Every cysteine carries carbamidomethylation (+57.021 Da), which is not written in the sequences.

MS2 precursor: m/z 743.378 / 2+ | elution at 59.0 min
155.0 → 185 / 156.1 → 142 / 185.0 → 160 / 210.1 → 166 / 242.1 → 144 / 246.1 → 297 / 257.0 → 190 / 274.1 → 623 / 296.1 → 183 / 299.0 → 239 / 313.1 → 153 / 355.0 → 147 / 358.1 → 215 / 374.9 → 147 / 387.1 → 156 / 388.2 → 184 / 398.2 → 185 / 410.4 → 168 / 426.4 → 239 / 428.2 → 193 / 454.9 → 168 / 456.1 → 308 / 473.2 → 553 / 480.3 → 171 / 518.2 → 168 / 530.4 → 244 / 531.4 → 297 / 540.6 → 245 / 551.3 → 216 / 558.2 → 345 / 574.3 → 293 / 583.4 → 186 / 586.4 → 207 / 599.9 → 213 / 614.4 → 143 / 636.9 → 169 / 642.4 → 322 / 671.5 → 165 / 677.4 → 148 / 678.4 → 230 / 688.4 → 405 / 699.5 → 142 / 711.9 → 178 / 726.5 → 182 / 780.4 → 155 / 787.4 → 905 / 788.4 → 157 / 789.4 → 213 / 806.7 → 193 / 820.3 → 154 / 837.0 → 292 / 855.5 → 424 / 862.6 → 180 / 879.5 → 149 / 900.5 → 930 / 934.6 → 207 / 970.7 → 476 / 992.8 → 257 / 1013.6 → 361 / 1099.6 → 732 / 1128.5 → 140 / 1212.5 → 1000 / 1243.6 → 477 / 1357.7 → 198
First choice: ICLEDNVLMSGVK[+8.0142]
Probability: 99%
Chemical formula: C56[13C]6H108N14[15N]2O21S2
Theoretical neutral mass: 1484.7458 Da
Share of listed intensity explained: 26%
Bond coverage: 7 of 12
Protein match: Protein FAM3C (FAM3C, Q92520)
Position in protein: 85-97
Order taken from the database: I1-C2, N6-V7, L8-M9, S10-V12
Assignments: y1 at 155.0; a2 at 246.1; b2 at 274.1; b3 at 387.1; y4 at 398.2; y8 2+ at 428.2; y6 at 642.4; y8 at 855.5; y9 at 970.7; y10 at 1099.6; y11 at 1212.5

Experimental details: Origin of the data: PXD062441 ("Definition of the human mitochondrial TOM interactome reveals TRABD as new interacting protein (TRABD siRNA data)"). The sample originates from Homo sapiens. Conditions of this sample: strain: HEK293 Flp-In T-REx; material: whole cell lysate; medium: SILAC DMEM high glucose with 10% dialyzed FBS; time: 72 h after siRNA transfection; silac mix: TRABD siRNA versus non-targeting siRNA. Proteolytic enzyme: trypsin. Instrument: Orbitrap Ascend (fragmentation by HCD). Fragments were measured at unit resolution, so match them within 0.5 m/z.